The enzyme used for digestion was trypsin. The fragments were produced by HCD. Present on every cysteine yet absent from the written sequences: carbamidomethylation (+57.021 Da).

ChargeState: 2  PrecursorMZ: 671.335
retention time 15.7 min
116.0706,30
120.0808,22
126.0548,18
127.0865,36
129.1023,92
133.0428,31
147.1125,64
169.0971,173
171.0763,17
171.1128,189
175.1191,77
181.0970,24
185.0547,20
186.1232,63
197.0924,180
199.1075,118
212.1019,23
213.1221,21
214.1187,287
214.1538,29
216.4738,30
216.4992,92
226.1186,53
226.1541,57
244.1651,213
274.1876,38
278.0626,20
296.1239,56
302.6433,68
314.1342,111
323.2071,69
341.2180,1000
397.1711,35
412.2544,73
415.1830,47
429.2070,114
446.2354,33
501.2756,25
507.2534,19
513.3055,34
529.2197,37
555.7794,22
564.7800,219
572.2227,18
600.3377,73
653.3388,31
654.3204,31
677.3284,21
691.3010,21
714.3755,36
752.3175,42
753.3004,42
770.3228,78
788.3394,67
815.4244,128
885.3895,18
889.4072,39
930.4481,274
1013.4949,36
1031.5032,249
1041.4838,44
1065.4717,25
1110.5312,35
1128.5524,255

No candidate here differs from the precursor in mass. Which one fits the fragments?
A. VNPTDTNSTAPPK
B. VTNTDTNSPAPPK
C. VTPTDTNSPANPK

Choice A, VNPTDTNSTAPPK. Matched b and y ions stand at 13 for A, 4 for B and 2 for C.

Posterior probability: 99%
Identified fragments: [(341.2180, "y3"), (214.1187, "b2"), (930.4481, "y9"), (1128.5524, "y11"), (1031.5032, "y10"), (564.7800, "y11(2+)"), (244.1651, "y2"), (171.1128, "PT-CO internal"), (197.0924, "b2-NH3"), (169.0971, "AP internal"), (815.4244, "y8"), (199.1075, "PT internal"), (314.1342, "PTD internal"), (129.1023, "y1-H2O"), (600.3377, "y6"), (412.2544, "y4"), (323.2071, "y3-H2O"), (147.1125, "y1"), (186.1232, "a2"), (226.1541, "y2-H2O"), (296.1239, "PTD-H2O internal"), (415.1830, "PTDT internal"), (714.3755, "y7"), (1013.4949, "y10-H2O"), (1110.5312, "y11-H2O"), (513.3055, "y5"), (181.0970, "PT-H2O internal"), (212.1019, "NP internal"), (555.7794, "y11-H2O(2+)"), (507.2534, "y10-H2O(2+)")]